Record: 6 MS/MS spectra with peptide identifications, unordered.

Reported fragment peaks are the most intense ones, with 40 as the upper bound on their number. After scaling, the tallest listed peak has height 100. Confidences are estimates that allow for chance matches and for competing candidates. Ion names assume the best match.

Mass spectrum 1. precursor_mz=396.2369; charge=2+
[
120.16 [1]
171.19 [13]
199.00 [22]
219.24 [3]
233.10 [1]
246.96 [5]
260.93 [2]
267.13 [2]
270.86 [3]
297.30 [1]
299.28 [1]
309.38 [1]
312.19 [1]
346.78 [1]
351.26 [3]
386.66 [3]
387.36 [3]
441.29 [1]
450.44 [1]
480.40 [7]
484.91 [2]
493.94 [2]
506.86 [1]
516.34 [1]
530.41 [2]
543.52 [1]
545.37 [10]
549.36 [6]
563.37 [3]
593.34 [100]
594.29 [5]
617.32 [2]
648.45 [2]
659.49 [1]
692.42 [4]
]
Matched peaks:
351.26 → y3 +GFK
593.34 → y5 +IE
692.42 → y6 +V
199.00 → b2 +VV
441.29 → b4 +IE
171.19 → a2
387.36 → prec-H2O^2+
594.29 → y5 M+1
First choice: VVIEGFK
Confidence: 0.95

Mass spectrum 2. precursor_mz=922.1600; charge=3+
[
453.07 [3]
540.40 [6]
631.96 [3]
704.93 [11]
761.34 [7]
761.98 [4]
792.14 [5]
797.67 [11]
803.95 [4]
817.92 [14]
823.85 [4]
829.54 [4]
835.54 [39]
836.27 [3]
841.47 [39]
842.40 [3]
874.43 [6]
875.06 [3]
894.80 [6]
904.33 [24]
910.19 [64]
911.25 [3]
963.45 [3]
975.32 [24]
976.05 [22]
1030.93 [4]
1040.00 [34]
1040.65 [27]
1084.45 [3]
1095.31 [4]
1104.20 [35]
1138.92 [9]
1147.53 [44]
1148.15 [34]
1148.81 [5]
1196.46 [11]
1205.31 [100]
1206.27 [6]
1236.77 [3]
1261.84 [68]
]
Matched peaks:
1236.77 → y11
704.93 → y13^2+ +TA
761.34 → y14^2+ +I
817.92 → y15^2+ +L
874.43 → y16^2+ +L
976.05 → y18^2+ +TT
1040.00 → y19^2+ +E
1104.20 → y20^2+ +Q
1147.53 → y21^2+ +S
1205.31 → y22^2+ +D
803.95 → y22^3+
1261.84 → y23^2+ +L
841.47 → y23^3+
1138.92 → y21-H2O^2+ or y21-NH3^2+
1196.46 → y22-H2O^2+ or y22-NH3^2+
First choice: EILDSQETTLLITADQVVVHDGVIR
Confidence: 0.99

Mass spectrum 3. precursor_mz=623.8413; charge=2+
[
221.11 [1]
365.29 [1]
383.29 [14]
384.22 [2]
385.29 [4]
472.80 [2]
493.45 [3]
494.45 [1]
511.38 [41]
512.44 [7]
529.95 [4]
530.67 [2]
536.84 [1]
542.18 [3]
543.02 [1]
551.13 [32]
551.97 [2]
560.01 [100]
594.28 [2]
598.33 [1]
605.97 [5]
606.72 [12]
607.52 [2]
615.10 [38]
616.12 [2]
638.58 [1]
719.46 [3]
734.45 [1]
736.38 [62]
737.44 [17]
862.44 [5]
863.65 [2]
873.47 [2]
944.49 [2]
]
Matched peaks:
511.38 → y4
862.44 → y7 +HVD
385.29 → b3 +RVE
736.38 → b6 +HVD
873.47 → b7 +H
944.49 → b8 +A
472.80 → b8^2+
551.13 → b9^2+ +R
493.45 → y4-H2O
719.46 → b6-NH3
615.10 → prec-H2O^2+
512.44 → y4 M+1
737.44 → b6 M+1
First choice: RVEHVDHARK
Confidence: 0.99

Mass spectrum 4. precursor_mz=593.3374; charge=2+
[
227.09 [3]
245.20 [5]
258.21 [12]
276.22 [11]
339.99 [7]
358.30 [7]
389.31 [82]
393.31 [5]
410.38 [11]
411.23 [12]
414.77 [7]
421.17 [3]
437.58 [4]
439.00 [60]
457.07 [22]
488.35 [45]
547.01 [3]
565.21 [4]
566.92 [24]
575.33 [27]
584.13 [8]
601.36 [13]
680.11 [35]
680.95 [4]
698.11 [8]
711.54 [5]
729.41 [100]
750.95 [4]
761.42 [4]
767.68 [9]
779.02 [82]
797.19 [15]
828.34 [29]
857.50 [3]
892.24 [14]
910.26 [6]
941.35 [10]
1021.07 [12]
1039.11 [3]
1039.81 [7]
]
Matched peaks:
276.22 → y2 +EK
389.31 → y3 +L
488.35 → y4 +V
601.36 → y5 +L
729.41 → y6 +Q
828.34 → y7 +V
414.77 → y7^2+
941.35 → y8 +L
245.20 → b2 +ED
358.30 → b3 +L
457.07 → b4 +V
797.19 → b7 +QLV
258.21 → y2-H2O
711.54 → y6-H2O
227.09 → b2-H2O
339.99 → b3-H2O
439.00 → b4-H2O
First choice: EDLVQLVLEK
Confidence: 0.99

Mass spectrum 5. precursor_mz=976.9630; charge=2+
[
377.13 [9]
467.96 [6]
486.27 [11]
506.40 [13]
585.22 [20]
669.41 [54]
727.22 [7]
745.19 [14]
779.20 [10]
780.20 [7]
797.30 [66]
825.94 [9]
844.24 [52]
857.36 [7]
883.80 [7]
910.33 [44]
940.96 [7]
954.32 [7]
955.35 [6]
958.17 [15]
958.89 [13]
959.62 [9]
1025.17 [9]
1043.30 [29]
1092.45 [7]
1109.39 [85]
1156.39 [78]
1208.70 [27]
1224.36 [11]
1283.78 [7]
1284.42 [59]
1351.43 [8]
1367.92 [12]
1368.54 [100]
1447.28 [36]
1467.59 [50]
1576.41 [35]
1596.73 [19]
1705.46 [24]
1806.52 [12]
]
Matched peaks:
377.13 → y3 +ETK
506.40 → y4 +E
669.41 → y5 +Y
797.30 → y6 +Q
910.33 → y7 +L
1109.39 → y9 +QA
1208.70 → y10 +V
1368.54 → y11 +C[Carbamidomethyl]
1467.59 → y12 +V
1596.73 → y13 +E
883.80 → y15^2+ +VA
486.27 → b5
585.22 → b6 +V
745.19 → b7 +C[Carbamidomethyl]
844.24 → b8 +V
1043.30 → b10 +QA
1156.39 → b11 +L
1284.42 → b12 +Q
1447.28 → b13 +Y
1576.41 → b14 +E
1705.46 → b15 +E
1806.52 → b16 +T
779.20 → y6-H2O
1092.45 → y9-NH3
1351.43 → y11-NH3
467.96 → b5-H2O
727.22 → b7-H2O
954.32 → b9-H2O
1025.17 → b10-H2O
First choice: ADVAEVC[Carbamidomethyl]VQALQYEETK
Confidence: 0.99

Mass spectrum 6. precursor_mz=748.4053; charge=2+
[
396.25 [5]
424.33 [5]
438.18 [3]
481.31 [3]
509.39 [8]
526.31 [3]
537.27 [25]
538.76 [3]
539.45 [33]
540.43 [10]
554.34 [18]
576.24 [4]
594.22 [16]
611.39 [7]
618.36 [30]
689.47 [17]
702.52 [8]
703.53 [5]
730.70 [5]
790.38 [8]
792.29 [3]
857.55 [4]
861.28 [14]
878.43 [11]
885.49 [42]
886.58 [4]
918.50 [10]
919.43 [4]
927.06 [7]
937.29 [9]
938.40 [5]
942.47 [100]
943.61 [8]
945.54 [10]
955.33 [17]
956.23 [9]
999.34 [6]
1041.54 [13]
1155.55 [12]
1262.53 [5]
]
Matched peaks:
618.36 → y5
689.47 → y6 +A
885.49 → y8 +PV
942.47 → y9 +G
1041.54 → y10 +V
1155.55 → y11 +N
554.34 → b6
611.39 → b7 +G
878.43 → b10 +PVA
438.18 → b5-NH3
537.27 → b6-NH3
790.38 → b9-NH3
526.31 → a6
886.58 → y8 M+1
943.61 → y9 M+1
First choice: GGLINVGPVAPQMSR
Confidence: 0.90

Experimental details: Sampled organism(s): Oryza sativa. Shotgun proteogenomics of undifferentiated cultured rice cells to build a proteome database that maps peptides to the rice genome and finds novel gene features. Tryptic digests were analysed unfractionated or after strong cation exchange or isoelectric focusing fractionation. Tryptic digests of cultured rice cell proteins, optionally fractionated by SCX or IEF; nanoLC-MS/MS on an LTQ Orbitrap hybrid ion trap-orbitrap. Protein digestion was performed with trypsin. Measured on LTQ Orbitrap. Fragments were measured at unit resolution, so match them within 0.5 m/z.